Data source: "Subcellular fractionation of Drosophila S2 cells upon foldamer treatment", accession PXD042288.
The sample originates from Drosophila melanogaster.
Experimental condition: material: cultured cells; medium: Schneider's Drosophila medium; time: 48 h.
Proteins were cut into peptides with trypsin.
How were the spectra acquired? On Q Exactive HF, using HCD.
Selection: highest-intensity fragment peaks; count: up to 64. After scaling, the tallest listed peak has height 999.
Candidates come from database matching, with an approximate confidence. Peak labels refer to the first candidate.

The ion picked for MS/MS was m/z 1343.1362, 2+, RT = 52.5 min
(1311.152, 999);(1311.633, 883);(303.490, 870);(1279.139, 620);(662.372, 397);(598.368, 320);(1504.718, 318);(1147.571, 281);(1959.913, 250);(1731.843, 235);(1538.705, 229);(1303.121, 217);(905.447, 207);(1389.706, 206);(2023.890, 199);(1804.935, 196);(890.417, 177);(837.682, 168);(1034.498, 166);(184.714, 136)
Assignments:
662.372 y6
598.368 y6-CH4SO
1504.718 y14
1147.571 y11
1731.843 y16
1538.705 b13
905.447 y9
1389.706 y13
2023.890 b18
1034.498 y10
Proposed peptide: IENQQGM(ox)HNLDEIIEAGDGIM(ox)VAR
Estimated probability: 90%
Competing matches: none found
PTMs: oxidation on M7 and oxidation on M21
Precursor mass error: +1.6 ppm
Bond coverage: 7 of 23
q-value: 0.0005
Protein: Pyruvate kinase (Pyk, O62619)
Position in protein: 274-297
Species: Drosophila melanogaster
Residues the ladder does not order: I1-H8, N9-L10, E12-I13, A16-D18, G19-R24